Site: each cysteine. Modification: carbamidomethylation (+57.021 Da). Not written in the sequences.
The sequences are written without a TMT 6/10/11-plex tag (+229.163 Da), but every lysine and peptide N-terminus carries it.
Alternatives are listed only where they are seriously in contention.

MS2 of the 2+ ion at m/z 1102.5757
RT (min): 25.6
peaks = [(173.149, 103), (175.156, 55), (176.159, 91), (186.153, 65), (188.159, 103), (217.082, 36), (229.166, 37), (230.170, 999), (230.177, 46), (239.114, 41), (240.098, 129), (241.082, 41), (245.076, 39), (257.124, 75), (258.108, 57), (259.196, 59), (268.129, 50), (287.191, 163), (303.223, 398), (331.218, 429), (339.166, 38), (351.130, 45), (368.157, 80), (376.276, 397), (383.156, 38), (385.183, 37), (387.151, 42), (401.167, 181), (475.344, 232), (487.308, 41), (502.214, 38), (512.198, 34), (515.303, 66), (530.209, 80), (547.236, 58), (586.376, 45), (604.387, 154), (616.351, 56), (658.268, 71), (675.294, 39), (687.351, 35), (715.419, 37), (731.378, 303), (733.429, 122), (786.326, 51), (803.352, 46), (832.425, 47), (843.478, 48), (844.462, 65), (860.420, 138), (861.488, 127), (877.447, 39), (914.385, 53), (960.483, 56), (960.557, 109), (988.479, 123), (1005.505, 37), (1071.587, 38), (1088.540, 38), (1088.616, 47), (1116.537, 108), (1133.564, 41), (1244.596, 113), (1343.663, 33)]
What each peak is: y1 at 376.276, y2 at 475.344, y3 at 604.387, y4 at 733.429, y5 at 861.488, y6 at 960.557, y7 at 1088.616, b1 at 331.218, b3 at 515.303, b4 at 616.351, b5 at 731.378, b6 at 860.420, b7 at 988.479, b8 at 1116.537, b9 at 1244.596, b10 at 1343.663, y3-H2O at 586.376, y4-H2O at 715.419, y5-H2O at 843.478, y5-NH3 at 844.462, y7-NH3 at 1071.587, a1 at 303.223, a3 at 487.308, a6 at 832.425, a7 at 960.483, a8 at 1088.540, int. TD at 217.082, int. EQ-H2O at 240.098, int. DE at 245.076, int. QQ at 257.124, int. EQ at 258.108, int. QQQ at 385.183, int. QEE at 387.151, int. PSTD at 401.167, int. PSTDE at 530.209, int. PSTDEQ at 658.268, cleaved tag at 230.170
Proposed peptide: TPSTDEQQQVQEEVK [almost certain, 99%]
Mods: only the fixed ones; Calculated monoisotopic mass: 2203.1374 Da; Precursor mass error: -0.3 ppm; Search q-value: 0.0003; Source protein: Small membrane A-kinase anchor protein (C9h2orf88, A0ABK0LCK5); Species: Rattus norvegicus

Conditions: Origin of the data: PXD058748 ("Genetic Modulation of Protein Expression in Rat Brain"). Sample species: Rattus norvegicus. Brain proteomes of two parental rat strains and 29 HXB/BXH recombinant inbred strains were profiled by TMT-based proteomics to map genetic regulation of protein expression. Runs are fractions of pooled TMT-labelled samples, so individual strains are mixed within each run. Conditions of this sample: material: whole brain. The protease here was trypsin. Spectra from Orbitrap Fusion, fragmentation method HCD.